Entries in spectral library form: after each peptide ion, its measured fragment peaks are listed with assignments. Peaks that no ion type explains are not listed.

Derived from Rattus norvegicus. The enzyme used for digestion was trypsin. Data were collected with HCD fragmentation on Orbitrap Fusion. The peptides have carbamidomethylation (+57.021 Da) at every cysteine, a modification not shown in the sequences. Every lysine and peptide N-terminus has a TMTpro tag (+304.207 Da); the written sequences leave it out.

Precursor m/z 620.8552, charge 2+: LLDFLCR
120.081 <15%> = imm F; 158.092 <7%> = y1-NH3; 175.119 <29%> = y1; 229.118 <3%> = int LD; 274.122 <3%> = int LC; 305.214 <14%> = intact tag; 318.123 <29%> = y2-NH3; 335.150 <8%> = y2; 376.187 <7%> = int LDF; 390.303 <8%> = a1
418.299 <14%> = b1; 431.207 <5%> = y3-NH3; 531.382 <6%> = b2; 578.275 <5%> = y4-NH3; 595.302 <100%> = y4; 646.409 <47%> = b3; 693.302 <4%> = y5-NH3; 710.329 <8%> = y5; 765.482 <4%> = a4; 793.477 <22%> = b4
823.412 <7%> = y6; 878.568 <2%> = a5; 906.562 <8%> = b5
Est. probability: 0.99

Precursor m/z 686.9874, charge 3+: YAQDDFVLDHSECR
120.081 <94%> = imm F; 136.076 <35%> = imm Y; 175.119 <26%> = y1; 225.098 <10%> = int HS; 253.093 <18%> = int DH; 305.214 <15%> = intact tag; 318.123 <7%> = y2-NH3; 335.149 <40%> = y2; 335.640 <10%> = y5-H2O^2; 344.645 <31%> = y5^2
402.159 <9%> = y6^2; 440.283 <13%> = a1; 449.695 <7%> = y7-H2O^2; 458.700 <10%> = y7^2; 464.192 <11%> = y3; 468.277 <75%> = b1; 539.315 <57%> = b2; 551.224 <45%> = y4; 667.373 <16%> = b3; 782.400 <15%> = b4
803.310 <39%> = y6; 897.427 <100%> = b5; 916.394 <53%> = y7; 1015.462 <14%> = y8; 1016.502 <7%> = a6; 1044.495 <35%> = b6; 1143.563 <7%> = b7
Est. probability: 0.99